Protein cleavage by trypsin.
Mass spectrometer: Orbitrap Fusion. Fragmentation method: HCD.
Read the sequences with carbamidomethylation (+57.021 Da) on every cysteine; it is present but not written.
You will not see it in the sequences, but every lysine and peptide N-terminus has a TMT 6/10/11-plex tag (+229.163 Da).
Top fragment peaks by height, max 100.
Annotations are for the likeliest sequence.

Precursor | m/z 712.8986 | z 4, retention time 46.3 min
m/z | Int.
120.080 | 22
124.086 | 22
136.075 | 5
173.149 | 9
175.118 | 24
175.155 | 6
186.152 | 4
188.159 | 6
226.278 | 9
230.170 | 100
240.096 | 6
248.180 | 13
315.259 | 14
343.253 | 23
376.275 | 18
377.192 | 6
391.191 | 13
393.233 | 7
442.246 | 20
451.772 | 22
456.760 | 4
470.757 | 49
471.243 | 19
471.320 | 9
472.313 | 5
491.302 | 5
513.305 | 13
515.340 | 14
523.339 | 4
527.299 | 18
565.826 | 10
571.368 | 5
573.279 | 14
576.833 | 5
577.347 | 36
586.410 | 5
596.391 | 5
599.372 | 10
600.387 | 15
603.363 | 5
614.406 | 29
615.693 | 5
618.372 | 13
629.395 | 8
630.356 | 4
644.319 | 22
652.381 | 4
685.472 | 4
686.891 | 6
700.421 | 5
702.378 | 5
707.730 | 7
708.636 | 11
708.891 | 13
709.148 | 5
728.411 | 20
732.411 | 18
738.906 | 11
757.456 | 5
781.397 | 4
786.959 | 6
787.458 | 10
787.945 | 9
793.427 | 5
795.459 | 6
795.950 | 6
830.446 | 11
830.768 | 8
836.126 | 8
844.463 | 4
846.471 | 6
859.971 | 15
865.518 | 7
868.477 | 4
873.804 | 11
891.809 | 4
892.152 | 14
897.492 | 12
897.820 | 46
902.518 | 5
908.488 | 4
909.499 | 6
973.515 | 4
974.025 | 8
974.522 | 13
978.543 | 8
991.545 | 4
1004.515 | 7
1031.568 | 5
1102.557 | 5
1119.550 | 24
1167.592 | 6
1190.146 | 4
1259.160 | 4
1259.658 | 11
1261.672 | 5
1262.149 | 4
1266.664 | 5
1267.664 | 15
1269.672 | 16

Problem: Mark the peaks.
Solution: 175.118 -> y1 +R, 451.772 -> y5^2, 1031.568 -> y6 +E, 565.826 -> y7^2 +V, 630.356 -> y8^2 +E, 686.891 -> y9^2 +L, 865.518 -> y10^2 +K, 577.347 -> y10^3, 615.693 -> y11^3 +D, 707.730 -> y13^3 +FE, 793.427 -> y15^3 +QE, 343.253 -> b1 +L, 599.372 -> b3 +QQ, 728.411 -> b4 +E, 1004.515 -> b6 +FE, 1119.550 -> b7 +D, 738.906 -> b8^2 +K, 795.459 -> b9^2 +L, 859.971 -> b10^2 +E, 909.499 -> b11^2 +V, 974.025 -> b12^2 +E, 892.152 -> b16^3, 629.395 -> y3-NH3, 757.456 -> y4-NH3, 978.543 -> y12-H2O^2, 315.259 -> a1, 571.368 -> a3, 700.421 -> a4, 708.636 -> precursor-NH3^4, 471.243 -> int. LEVE, 600.387 -> int. KLE, 120.080 -> imm F, 230.170 -> tag ion, 708.891 -> precursor-NH3^4 iso1, 974.522 -> b12^2 iso1

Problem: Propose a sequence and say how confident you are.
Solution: LQQEFEDKLEVEQQNKR - 0.99

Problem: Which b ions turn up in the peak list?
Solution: b1, b3, b4, b6, b7, b8, b9, b10, b11, b12 and b16.